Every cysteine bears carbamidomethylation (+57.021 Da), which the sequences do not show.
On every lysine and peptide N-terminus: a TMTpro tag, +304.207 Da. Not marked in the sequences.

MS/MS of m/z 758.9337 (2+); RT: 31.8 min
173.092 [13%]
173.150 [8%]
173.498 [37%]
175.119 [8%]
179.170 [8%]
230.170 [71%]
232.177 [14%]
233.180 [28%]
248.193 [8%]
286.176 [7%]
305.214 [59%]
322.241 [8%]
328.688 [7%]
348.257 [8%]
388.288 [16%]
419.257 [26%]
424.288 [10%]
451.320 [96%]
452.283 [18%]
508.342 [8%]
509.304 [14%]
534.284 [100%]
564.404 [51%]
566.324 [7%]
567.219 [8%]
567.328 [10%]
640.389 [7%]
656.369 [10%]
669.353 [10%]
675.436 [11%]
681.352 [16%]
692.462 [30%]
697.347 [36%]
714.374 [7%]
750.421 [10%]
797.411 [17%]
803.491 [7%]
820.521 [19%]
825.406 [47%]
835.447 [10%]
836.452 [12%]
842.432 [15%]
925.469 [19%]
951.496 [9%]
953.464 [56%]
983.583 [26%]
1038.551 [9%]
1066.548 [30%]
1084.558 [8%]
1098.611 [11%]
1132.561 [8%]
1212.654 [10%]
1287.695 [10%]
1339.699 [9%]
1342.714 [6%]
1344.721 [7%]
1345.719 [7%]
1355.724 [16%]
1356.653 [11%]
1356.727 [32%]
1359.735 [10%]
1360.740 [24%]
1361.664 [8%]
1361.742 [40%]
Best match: NDYQQLK, probability 0.99
PTMs: only the fixed ones; Chemical formula: C55[13C]14H111N13[15N]4O20; Precursor error: -0.9 ppm; Bonds covered: 6 of 6; Source protein: Insulin-like growth factor 1 receptor (Igf1r, P24062); Residues: 41-47; Taxon: Rattus norvegicus; Precursor neutral mass: 1515.853 Da; Order taken from the database: none
Matched peaks: 305.214 tag ion, 419.257 b1, 451.320 y1, 534.284 b2, 564.404 y2, 669.353 a3, 675.436 y3-NH3, 692.462 y3, 697.347 b3, 750.421 prec-NH3++, 797.411 a4, 803.491 y4-NH3, 820.521 y4, 825.406 b4, 925.469 a5, 953.464 b5, 983.583 y5, 1038.551 a6, 1066.548 b6, 1098.611 y6

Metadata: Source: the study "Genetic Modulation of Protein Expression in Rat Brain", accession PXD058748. organism=Rattus norvegicus. The sample: material: whole brain. Protein cleavage by trypsin. Note that the data were acquired on Orbitrap Fusion with HCD fragmentation.